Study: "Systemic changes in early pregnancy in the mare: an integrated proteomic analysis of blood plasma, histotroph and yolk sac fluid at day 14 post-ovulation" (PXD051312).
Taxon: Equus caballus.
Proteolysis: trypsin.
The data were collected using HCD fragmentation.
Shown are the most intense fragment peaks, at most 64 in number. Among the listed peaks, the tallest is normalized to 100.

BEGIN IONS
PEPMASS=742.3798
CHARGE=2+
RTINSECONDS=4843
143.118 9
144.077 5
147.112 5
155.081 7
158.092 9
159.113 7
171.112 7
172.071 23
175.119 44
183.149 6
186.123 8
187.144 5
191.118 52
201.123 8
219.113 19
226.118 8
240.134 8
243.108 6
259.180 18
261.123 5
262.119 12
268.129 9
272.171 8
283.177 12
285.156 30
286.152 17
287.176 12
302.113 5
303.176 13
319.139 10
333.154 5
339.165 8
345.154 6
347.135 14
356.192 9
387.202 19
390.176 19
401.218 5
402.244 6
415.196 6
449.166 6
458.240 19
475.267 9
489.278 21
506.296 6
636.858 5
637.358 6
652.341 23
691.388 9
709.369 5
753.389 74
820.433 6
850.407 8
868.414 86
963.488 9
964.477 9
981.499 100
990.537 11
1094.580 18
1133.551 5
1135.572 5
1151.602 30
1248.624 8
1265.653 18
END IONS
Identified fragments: y1 +R at 175.119 | y2 +Q at 303.176 | y3 +V at 402.244 | y4 +S at 489.278 | y5 +Y at 652.341 | y6 +T at 753.389 | y7 +D at 868.414 | y8 +L at 981.499 | y9 +L at 1094.580 | y10 +G at 1151.602 | y11 +N at 1265.653 | b2 +AF at 219.113 | b3 +N at 333.154 | b4 +G at 390.176 | y1-NH3 at 158.092 | y2-NH3 at 286.152 | y7-H2O at 850.407 | y8-H2O at 963.488 | y8-NH3 at 964.477 | y11-NH3 at 1248.624 | a2 at 191.118 | internal GL-CO at 143.118 | internal NG-CO at 144.077 | internal GL at 171.112 | internal NG at 172.071 | internal FN at 262.119 | internal NGL at 285.156 | internal FNG at 319.139
Peptide candidates: {"AFNGLLDTYSVQR": 0.99}
Modifications: none
Chemical formula: C66H102N18O21
Monoisotopic mass: 1482.7467 Da
Intensity explained: 70%
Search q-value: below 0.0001
Protein's organism: Equus caballus
Order not fixed by the main ion series: A1-F2